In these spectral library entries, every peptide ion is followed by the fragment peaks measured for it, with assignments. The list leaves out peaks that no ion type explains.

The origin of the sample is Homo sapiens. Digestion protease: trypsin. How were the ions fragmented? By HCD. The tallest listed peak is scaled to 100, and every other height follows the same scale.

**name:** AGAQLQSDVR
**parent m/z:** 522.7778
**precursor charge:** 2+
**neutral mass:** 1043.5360
mz        RA [%]    Ion
101.072   36        a2
129.066   45        b2
158.093   5         y1-NH3
175.119   29        y1
200.103   55        b3
242.150   9         int. QL
257.125   18        int. GAQ
274.188   86        y2
300.168   5         a4
311.137   6         b4-NH3
328.161   26        b4
370.208   6         int. QLQ
389.213   8         y3
413.248   7         a5
414.222   17        y7-H2O^2+
441.247   10        b5
476.247   38        y4
586.298   9         y5-H2O
587.279   11        y5-NH3
604.306   89        y5
717.390   100       y6
828.424   22        y7-NH3
845.448   24        y7
Est. probability: 99%

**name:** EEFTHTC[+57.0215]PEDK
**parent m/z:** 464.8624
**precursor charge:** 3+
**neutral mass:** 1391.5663
mz        RA [%]    Ion
102.056   21        a1
110.072   73        imm(H)
120.081   100       imm(F)
129.103   69        y1-H2O
130.087   31        y1-NH3
133.044   8         imm(C(cam))
147.113   52        y1
227.103   9         int. PE
231.098   10        a2
239.114   29        int. TH
241.082   26        b2-H2O
244.622   7         y4^2+
262.140   36        y2
373.172   9         y3-H2O
434.685   25        y7-H2O^2+
443.691   44        y7^2+
485.210   17        y8-H2O^2+
488.236   47        y4
494.215   28        y8^2+
558.742   11        y9-H2O^2+
567.750   24        y9^2+
623.267   7         y10-H2O^2+
648.262   13        y5
749.315   34        y6
886.375   9         y7
Est. probability: 99%

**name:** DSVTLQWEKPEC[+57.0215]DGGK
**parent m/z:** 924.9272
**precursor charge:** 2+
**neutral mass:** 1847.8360
mz        RA [%]    Ion
129.103   23        y1-H2O
147.114   12        y1
215.139   10        int. TL
261.156   47        y3
284.126   33        b3-H2O
302.135   13        b3
385.174   41        b4-H2O
403.184   35        b4
488.277   11        a5
498.260   25        b5-H2O
516.270   14        b5
536.220   18        y5
644.333   14        b6
667.301   11        y11^2+
723.845   11        y12^2+
762.308   100       y7
774.359   41        y13^2+
812.406   11        b7-H2O
823.911   14        y14^2+
867.425   19        y15^2+
890.409   50        y8
915.932   19        parent-H2O^2+
959.464   17        b8
1019.445  43        y9
1205.524  97        y10
1315.589  19        y11-H2O
1316.569  30        y11-NH3
1333.598  35        y11
1446.669  17        y12
1547.707  12        y13
1588.712  14        b13
Est. probability: 99%